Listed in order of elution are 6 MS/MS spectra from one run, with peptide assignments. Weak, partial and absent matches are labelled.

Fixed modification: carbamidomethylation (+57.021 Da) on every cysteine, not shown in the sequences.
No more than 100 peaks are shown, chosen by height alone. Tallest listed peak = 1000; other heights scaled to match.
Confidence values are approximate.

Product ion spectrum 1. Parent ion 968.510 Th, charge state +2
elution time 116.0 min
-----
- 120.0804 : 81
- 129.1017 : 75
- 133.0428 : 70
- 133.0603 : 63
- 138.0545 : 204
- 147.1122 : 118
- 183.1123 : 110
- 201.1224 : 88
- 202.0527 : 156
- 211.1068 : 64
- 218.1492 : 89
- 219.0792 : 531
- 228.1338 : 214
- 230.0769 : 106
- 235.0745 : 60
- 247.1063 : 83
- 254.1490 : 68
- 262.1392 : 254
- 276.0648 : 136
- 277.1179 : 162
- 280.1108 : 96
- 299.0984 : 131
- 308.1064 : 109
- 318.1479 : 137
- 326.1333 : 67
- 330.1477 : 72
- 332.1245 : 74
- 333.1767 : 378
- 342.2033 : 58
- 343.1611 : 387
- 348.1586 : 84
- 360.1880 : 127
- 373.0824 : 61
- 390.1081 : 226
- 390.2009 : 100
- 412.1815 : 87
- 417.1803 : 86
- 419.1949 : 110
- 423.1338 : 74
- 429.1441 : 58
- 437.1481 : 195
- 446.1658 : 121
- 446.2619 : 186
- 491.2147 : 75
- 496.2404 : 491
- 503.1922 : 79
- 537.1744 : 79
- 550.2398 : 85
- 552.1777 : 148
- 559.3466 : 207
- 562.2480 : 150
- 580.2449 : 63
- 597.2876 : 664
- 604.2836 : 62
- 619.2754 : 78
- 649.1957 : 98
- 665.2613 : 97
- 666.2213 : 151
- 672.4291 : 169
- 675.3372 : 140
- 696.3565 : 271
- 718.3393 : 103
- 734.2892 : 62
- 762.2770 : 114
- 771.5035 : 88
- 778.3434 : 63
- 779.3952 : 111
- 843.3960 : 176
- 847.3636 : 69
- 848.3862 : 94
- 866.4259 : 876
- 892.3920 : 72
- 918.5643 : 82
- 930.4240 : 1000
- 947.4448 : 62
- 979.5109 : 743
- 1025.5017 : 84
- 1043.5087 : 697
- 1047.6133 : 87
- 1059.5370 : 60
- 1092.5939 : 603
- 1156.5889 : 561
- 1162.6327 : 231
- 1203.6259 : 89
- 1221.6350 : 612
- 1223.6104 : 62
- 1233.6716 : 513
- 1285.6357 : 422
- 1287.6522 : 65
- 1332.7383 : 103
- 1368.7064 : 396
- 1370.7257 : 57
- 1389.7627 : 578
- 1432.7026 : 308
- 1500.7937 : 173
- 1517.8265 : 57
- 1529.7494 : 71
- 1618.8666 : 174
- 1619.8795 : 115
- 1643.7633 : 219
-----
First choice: AM(ox)VTQGVADEFVIIDIAK, probability 0.98
Modified residues: oxidation on M2 | Cleavages seen: 15 of 17 | Organism: Staphylococcus aureus | Termini: one end was not made by the enzyme
Identified fragments: 147.11 y1 | 218.15 y2 | 446.26 y4 | 559.35 y5 | 672.43 y6 | 771.50 y7 | 918.56 y8 | 1047.61 y9 | 1162.63 y10 | 1233.67 y11 | 1332.74 y12 | 1389.76 y13 | 1517.83 y14 | 1618.87 y15 | 219.08 b2 | 318.15 b3 | 419.19 b4 | 129.10 y1-H2O | 201.12 y2-NH3 | 1500.79 y14-NH3 | 254.15 b3-CH4SO | 228.13 int(GVA) | 330.15 int(M(ox)VT-H2O) | 342.20 int(IID) | 343.16 int(GVAD) | 348.16 int(M(ox)VT) | 491.21 int(DEFV) | 120.08 imm F | 1619.88 y15 isotope

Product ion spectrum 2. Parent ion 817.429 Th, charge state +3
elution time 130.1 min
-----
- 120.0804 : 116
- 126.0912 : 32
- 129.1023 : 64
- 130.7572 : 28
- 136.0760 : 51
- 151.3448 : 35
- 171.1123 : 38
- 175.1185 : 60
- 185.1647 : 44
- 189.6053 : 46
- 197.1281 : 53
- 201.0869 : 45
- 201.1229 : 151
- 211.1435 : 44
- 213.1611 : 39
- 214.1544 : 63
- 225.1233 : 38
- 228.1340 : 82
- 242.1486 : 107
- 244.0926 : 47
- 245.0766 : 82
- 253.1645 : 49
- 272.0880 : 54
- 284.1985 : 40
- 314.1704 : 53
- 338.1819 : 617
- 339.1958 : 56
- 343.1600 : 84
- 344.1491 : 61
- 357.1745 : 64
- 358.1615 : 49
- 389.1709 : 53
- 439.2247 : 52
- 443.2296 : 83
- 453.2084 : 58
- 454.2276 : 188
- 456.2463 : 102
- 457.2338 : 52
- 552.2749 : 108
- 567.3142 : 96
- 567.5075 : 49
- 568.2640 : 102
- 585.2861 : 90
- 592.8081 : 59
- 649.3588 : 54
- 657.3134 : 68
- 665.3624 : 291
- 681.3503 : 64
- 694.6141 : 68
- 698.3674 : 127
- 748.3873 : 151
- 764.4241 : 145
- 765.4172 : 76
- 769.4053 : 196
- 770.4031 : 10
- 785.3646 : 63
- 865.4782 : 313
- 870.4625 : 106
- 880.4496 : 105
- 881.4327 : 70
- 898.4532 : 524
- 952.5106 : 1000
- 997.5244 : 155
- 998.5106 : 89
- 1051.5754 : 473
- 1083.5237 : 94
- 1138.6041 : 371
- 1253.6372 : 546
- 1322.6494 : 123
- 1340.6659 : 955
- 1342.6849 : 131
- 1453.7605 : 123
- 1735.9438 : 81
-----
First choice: QLVDEIAEVLSN(deam)SVSTVIVDYR, probability 0.99
Modified residues: deamidation on N12 | Cleavages seen: 19 of 21 | Organism: Staphylococcus aureus
Identified fragments: 175.12 y1 | 338.18 y2 | 453.21 y3 | 552.27 y4 | 665.36 y5 | 764.42 y6 | 865.48 y7 | 952.51 y8 | 1051.58 y9 | 1138.60 y10 | 1253.64 y11 | 1340.67 y12 | 1453.76 y13 | 242.15 b2 | 456.25 b4 | 585.29 b5 | 698.37 b6 | 769.41 b7 | 898.45 b8 | 997.52 b9 | 1322.65 y12-H2O | 225.12 b2-NH3 | 439.22 b4-NH3 | 568.26 b5-NH3 | 681.35 b6-NH3 | 880.45 b8-H2O | 881.43 b8-NH3 | 214.15 a2 | 185.16 int(LV-CO) | 201.09 int(AE) | 201.12 int(LS) | 213.16 int(LV) | 245.08 int(DE) | 314.17 int(EIA) | 358.16 int(DEI) | 136.08 imm Y | 770.40 b7 isotope

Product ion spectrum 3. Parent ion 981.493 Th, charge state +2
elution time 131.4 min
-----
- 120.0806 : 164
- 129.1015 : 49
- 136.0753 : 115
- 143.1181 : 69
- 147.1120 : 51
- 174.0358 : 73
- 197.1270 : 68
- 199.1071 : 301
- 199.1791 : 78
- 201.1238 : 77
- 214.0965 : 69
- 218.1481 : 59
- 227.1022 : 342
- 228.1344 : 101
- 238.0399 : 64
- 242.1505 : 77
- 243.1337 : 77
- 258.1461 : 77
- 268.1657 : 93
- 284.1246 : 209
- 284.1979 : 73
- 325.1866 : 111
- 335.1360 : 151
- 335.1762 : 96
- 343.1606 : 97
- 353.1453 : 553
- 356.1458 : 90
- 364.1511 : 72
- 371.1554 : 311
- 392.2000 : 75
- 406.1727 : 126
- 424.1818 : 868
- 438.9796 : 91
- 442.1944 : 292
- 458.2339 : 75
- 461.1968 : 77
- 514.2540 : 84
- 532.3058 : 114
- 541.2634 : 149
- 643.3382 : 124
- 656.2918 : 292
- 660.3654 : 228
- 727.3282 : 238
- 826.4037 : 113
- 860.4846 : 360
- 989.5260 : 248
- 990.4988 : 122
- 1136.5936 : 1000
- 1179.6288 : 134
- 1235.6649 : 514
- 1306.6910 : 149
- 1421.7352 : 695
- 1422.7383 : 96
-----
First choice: (+26)-EAGSAVDAVFESIQNSLAK, probability 0.90
Modified residues: an acetaldehyde adduct on the N-terminus | Cleavages seen: 14 of 18 | Organism: Staphylococcus aureus
Identified fragments: 147.11 y1 | 218.15 y2 | 532.31 y5 | 660.37 y6 | 860.48 y8 | 989.53 y9 | 1136.59 y10 | 1235.66 y11 | 1306.69 y12 | 1421.74 y13 | 227.10 b2 | 284.12 b3 | 371.16 b4 | 442.19 b5 | 541.26 b6 | 656.29 b7 | 727.33 b8 | 826.40 b9 | 129.10 y1-H2O | 201.12 y2-NH3 | 643.34 y6-NH3 | 353.15 b4-H2O | 424.18 b5-H2O | 199.11 a2 | 343.16 a4 | 242.15 int(IQ) | 258.15 int(SAV) | 364.15 int(FES) | 120.08 imm F | 1422.74 y13 isotope

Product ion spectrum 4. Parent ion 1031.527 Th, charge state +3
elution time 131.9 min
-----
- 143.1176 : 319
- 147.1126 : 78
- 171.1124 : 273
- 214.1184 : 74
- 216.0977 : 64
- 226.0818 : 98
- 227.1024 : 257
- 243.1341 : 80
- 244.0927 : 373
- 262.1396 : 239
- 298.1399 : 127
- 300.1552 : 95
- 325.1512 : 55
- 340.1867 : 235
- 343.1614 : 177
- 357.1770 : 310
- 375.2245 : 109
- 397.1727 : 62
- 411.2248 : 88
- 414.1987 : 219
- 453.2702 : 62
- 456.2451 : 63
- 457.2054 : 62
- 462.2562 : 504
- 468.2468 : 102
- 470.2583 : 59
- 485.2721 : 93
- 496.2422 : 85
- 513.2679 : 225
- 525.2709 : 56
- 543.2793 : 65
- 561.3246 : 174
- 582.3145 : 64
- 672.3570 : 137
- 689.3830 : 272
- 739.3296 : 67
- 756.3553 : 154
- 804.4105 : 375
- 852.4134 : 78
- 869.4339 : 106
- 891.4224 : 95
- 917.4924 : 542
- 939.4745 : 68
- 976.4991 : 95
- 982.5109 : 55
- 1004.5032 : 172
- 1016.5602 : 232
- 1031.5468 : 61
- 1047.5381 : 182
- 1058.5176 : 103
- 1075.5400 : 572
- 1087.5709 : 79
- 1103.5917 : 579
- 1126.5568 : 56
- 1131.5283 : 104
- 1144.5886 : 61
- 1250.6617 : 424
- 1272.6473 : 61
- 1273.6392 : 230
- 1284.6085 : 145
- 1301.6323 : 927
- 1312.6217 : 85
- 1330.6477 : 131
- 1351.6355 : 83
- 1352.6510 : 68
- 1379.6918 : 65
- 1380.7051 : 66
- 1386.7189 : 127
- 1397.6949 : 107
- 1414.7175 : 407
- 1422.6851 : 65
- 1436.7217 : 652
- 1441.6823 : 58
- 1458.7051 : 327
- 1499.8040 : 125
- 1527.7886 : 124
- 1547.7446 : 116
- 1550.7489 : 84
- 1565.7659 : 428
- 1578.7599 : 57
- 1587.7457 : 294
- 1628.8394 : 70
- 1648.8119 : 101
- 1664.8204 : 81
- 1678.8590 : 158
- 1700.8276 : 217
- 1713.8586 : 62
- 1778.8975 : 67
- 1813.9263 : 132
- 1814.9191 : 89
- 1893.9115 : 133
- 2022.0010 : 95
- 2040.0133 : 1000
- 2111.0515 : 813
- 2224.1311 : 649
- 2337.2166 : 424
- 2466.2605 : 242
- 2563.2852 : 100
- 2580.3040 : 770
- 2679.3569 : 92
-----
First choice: AVENVNEIIAPEIIEGEFSVLDQVSIDK with a sodium ion in place of a proton (+21.982 Da); the site is not settled, probability 0.90
Identified fragments: 147.11 y1 | 262.14 y2 | 375.22 y3 | 462.26 y4 | 561.32 y5 | 689.38 y6 | 804.41 y7 | 917.49 y8 | 1016.56 y9 | 1103.59 y10 | 1250.66 y11 | 1379.69 y12 | 1436.72 y13 | 1565.77 y14 | 1678.86 y15 | 2040.01 y18 | 2111.05 y19 | 2224.13 y20 | 2337.22 y21 | 2466.26 y22 | 2580.30 y23 | 2679.36 y24 | 171.11 b2 | 300.16 b3 | 414.20 b4 | 513.27 b5 | 756.36 b7 | 869.43 b8 | 982.51 b9 | 1301.63 b12 | 1414.72 b13 | 1527.79 b14 | 1713.86 b16 | 672.36 y6-NH3 | 1547.74 y14-H2O | 2022.00 y18-H2O | 2563.29 y23-NH3 | 397.17 b4-NH3 | 496.24 b5-NH3 | 739.33 b7-NH3 | 852.41 b8-NH3 | 1284.61 b12-NH3 | 1397.69 b13-NH3 | 143.12 a2 | 485.27 a5 | 1273.64 a12 | 1386.72 a13 | 1499.80 a14 | 214.12 int(NV) | 216.10 int(EN-CO) | 226.08 int(EN-H2O) | 243.13 int(EI) | 244.09 int(EN) | 325.15 int(VEN-H2O) | 343.16 int(VEN) | 357.18 int(NEI) | 456.25 int(VNEI) | 457.21 int(ENVN) | 470.26 int(NEII) | 1380.71 y12 isotope

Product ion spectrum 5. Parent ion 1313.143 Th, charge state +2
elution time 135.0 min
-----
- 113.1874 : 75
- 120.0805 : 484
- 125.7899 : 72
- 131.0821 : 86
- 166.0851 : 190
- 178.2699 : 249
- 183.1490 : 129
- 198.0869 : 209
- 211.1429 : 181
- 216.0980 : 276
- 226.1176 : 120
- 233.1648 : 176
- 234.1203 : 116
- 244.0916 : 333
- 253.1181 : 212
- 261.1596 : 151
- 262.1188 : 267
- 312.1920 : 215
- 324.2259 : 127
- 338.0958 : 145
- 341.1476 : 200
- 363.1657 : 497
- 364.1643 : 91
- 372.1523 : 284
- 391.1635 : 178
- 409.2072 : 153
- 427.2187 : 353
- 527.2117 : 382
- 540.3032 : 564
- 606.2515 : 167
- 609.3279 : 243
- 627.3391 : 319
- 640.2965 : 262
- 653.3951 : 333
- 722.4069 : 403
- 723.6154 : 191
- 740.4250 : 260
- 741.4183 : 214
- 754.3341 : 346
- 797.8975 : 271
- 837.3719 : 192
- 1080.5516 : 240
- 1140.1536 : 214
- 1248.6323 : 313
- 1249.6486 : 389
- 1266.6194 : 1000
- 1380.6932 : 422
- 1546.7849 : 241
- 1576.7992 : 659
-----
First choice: IPLTDLSPQDGELNTFIFNEQSF, probability 0.90
Modified residues: none | Cleavages seen: 9 of 22 | Organism: Staphylococcus aureus | Termini: one end was not made by the enzyme
Identified fragments: 166.09 y1 | 253.12 y2 | 211.14 b2 | 324.23 b3 | 540.30 b5 | 653.40 b6 | 740.43 b7 | 1080.55 b10 | 1266.62 b12 | 363.17 y3-H2O | 606.25 y5-H2O | 722.41 b7-H2O | 1248.63 b12-H2O | 1576.80 b15-H2O | 183.15 a2 | 198.09 int(NT-H2O) | 216.10 int(NT) | 226.12 int(PQ) | 233.16 int(FI-CO) | 244.09 int(QD) | 261.16 int(FI) | 262.12 int(FN) | 312.19 int(PLT) | 341.15 int(PQD) | 372.15 int(NEQ) | 391.16 int(FNE) | 427.22 int(PLTD) | 527.21 int(PQDGE) | 640.30 int(PQDGEL) | 120.08 imm F

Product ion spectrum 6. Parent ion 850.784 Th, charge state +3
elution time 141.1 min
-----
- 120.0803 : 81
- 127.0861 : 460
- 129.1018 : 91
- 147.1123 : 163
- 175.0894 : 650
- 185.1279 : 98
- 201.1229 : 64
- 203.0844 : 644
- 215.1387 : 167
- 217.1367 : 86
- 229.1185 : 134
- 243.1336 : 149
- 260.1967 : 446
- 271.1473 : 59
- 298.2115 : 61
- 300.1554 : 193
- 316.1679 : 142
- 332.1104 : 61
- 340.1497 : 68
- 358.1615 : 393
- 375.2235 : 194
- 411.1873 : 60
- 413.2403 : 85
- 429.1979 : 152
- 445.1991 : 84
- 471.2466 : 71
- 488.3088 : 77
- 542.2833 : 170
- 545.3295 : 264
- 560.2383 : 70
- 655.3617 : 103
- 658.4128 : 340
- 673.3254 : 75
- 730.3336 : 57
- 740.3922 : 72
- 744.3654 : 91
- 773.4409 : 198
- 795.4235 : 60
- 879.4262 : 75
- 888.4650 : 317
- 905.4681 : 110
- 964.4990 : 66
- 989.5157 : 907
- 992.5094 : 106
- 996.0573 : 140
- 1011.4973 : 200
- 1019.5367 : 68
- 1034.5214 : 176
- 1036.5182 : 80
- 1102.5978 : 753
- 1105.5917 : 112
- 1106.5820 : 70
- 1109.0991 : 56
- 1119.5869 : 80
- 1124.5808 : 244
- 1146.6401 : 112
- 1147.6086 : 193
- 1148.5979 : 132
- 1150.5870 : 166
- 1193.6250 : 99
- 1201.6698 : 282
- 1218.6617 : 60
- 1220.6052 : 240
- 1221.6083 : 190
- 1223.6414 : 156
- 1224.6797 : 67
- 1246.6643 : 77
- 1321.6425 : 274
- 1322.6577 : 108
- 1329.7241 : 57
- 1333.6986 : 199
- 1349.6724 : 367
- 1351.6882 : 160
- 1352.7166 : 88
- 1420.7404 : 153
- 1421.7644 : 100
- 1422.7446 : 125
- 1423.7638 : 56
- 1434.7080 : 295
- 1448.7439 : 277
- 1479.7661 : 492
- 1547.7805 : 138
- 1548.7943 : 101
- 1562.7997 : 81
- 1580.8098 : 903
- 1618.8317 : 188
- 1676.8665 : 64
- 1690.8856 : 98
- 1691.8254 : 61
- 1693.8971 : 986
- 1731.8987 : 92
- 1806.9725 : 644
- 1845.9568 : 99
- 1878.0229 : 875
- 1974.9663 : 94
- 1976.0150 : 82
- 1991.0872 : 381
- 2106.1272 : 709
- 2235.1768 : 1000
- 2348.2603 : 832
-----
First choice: no peptide assigned

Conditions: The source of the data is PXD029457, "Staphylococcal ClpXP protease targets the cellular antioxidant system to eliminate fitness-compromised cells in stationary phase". Origin (species): Staphylococcus aureus. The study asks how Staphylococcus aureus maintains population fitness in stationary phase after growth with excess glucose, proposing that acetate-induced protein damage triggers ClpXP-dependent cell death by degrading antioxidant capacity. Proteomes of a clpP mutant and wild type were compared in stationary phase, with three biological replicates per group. Digested with trypsin. The peptides were measured on Orbitrap Fusion Lumos.